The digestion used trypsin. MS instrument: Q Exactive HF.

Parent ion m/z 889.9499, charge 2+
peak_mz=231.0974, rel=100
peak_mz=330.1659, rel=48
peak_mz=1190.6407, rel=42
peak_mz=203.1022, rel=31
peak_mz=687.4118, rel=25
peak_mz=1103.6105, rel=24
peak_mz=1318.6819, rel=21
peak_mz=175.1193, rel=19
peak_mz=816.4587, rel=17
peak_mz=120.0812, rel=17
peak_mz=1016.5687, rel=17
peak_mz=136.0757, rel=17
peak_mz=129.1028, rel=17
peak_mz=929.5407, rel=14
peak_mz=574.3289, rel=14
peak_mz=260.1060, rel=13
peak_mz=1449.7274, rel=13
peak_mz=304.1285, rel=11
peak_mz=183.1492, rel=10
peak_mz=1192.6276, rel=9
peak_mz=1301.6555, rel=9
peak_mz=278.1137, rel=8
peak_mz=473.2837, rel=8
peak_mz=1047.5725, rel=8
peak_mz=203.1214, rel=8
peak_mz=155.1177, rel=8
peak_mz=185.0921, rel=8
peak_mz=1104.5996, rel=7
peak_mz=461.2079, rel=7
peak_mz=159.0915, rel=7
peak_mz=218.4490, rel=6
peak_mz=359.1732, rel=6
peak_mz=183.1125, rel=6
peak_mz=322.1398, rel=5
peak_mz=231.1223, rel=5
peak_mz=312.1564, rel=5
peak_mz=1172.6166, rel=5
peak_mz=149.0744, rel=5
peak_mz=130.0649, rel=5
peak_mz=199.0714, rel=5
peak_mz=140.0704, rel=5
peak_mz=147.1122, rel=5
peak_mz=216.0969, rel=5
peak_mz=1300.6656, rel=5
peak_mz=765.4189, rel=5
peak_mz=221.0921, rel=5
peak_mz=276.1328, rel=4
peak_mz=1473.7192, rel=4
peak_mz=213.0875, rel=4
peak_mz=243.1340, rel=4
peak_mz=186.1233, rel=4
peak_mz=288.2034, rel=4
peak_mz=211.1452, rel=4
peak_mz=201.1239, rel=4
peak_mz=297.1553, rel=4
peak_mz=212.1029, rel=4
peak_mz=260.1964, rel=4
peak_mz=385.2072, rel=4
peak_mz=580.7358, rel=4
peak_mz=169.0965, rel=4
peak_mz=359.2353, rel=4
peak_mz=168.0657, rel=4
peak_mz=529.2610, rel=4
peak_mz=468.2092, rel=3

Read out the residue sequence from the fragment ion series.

The neutral mass calculated from the precursor m/z 889.9499 and charge 2+ is 1777.885 Da.

y ladder as read from the C-terminus, with water plus a proton (19.018) as the base:
y1 175.1193: +156.1015 = R
y2 288.2034: +113.0841 = L/I
y3 359.2353: +71.0319 = A
y4 473.2837: +114.0484 = N
y5 574.3289: +101.0452 = T
y6 687.4118: +113.0829 = L/I
y7 816.4587: +129.0469 = E
y8 929.5407: +113.0820 = L/I
y9 1016.5687: +87.0280 = S
y10 1103.6105: +87.0418 = S
y11 1190.6407: +87.0302 = S
y12 1318.6819: +128.0412 = Q
y13 1449.7274: +131.0455 = M
MH+ - last y ion: 329.17 = a gap, left open

b ions, from the N-terminus, starting at a proton (1.007):
b2 231.0974: +230.0901 = a gap, perhaps E + T, or M + V
b3 330.1659: +99.0685 = V
b4 461.2079: +131.0420 = M

That gives <gap 230.0901>VMQSSSLELTNALR; these steps do not settle the rest. Each L may be isoleucine.

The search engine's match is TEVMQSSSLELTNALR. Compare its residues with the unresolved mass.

TE weighs 230.090, for the gap of 230.0901.
The whole peptide comes to 1777.888 Da, against 1777.885 measured.

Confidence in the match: 99%
Matched peaks: 175.1193: y1+ | 183.1125: SL-H2O internal | 201.1239: SL internal | 203.1022: a2+ | 213.0875: b2-H2O+ | 216.0969: QS internal | 231.0974: b2+ | 243.1340: LE internal | 260.1060: MQ internal | 288.2034: y2+ | 312.1564: b3-H2O+ | 330.1659: b3+ | 359.1732: VMQ internal | 359.2353: y3+ | 461.2079: b4+ | 473.2837: y4+ | 574.3289: y5+ | 687.4118: y6+ | 816.4587: y7+ | 929.5407: y8+ | 1016.5687: y9+ | 1103.6105: y10+ | 1172.6166: y11-H2O+ | 1190.6407: y11+ | 1300.6656: y12-H2O+ | 1301.6555: y12-NH3+ | 1318.6819: y12+ | 1449.7274: y13+